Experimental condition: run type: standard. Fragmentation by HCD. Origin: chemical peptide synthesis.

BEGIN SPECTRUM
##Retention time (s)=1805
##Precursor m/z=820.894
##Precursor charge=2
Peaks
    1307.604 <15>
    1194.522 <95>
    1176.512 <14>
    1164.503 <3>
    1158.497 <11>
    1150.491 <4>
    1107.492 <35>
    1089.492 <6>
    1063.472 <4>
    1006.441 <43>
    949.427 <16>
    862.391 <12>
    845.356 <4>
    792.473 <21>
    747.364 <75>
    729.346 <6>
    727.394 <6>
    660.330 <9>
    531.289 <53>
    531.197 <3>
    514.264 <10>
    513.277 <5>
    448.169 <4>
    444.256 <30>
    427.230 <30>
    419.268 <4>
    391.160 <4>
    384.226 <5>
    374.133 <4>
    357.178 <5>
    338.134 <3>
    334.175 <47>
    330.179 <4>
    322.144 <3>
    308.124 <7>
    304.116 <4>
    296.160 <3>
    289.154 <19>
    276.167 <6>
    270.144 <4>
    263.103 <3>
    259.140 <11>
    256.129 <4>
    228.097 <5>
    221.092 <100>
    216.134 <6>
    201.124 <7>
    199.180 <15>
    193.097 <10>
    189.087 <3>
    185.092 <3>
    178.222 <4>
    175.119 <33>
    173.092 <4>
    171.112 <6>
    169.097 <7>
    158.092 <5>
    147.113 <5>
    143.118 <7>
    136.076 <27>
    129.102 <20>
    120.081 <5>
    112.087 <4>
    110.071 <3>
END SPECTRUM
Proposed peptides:
  YGLISTGSDSESPATR [almost certain]
Modified residues: none
Theoretical neutral mass: 1639.7689 Da
Neutral mass: 1639.773 Da
Fragment ions:
y(1): 175.119
y(2): 276.167
y(4): 444.256
y(5): 531.289
y(6): 660.330
y(7): 747.364
y(8): 862.391
y(9): 949.427
y(10): 1006.441
y(11): 1107.492
y(12): 1194.522
y(13): 1307.604
b(2): 221.092
b(3): 334.175
y(1)-NH3: 158.092
y(2)-NH3: 259.140
y(3)-NH3: 330.179
y(4)-NH3: 427.230
y(5)-H2O: 513.277
y(5)-NH3: 514.264
y(7)-H2O: 729.346
y(8)-NH3: 845.356
y(11)-H2O: 1089.492
y(12)-H2O: 1176.512
a(2): 193.097
internal GL-CO: 143.118
internal PA: 169.097
internal GL: 171.112
internal AT: 173.092
internal SP: 185.092
internal ST: 189.087
internal IS: 201.124
internal SPA: 256.129
internal PAT: 270.144
internal SES: 304.116
internal SPAT: 357.178
imm. R-NH3: 112.087
imm. Y: 136.076